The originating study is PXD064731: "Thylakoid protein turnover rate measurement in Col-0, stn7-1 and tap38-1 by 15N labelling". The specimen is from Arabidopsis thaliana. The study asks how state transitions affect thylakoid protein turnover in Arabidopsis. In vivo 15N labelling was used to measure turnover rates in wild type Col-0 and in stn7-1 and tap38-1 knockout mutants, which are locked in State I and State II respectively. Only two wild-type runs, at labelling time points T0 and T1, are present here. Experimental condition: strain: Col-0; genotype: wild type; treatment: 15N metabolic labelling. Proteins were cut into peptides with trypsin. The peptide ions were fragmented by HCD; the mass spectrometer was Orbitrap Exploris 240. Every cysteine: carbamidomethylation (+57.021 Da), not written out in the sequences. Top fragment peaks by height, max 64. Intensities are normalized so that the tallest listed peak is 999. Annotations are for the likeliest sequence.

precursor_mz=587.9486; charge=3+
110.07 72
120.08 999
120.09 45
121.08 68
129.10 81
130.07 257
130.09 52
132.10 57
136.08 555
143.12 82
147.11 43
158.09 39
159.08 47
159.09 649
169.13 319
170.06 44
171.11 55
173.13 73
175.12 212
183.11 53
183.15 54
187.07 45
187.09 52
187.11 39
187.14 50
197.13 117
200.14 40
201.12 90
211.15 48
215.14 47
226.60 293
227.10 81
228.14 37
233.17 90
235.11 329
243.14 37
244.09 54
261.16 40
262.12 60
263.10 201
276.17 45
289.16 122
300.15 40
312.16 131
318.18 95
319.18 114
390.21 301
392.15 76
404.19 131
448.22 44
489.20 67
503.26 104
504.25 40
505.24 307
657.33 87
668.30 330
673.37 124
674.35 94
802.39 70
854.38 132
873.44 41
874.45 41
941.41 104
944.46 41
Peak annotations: y1 = 175.12, y3 = 319.18, y4 = 390.21, y5 = 505.24, y6 = 668.30, y7 = 854.38, y8 = 941.41, b2 = 171.11, b3 = 318.18, b6 = 674.35, y1-NH3 = 158.09, b6-NH3 = 657.33, a2 = 143.12, DA-CO internal = 159.08, DA internal = 187.07, IE-CO internal = 215.14, FI-CO internal = 233.17, FS internal = 235.11, IE internal = 243.14, EN internal = 244.09, FI internal = 261.16, NF internal = 262.12, imm F = 120.08, imm Y = 136.08, imm W = 159.09
Ranked matches:
* LGFIENFSWYDAGSR: near certain, 99%
Modifications: none; Matched intensity: 59%; Measured neutral mass: 1760.824 Da; Order not fixed by the main ion series: L1-G2, I4-N6, G13-S14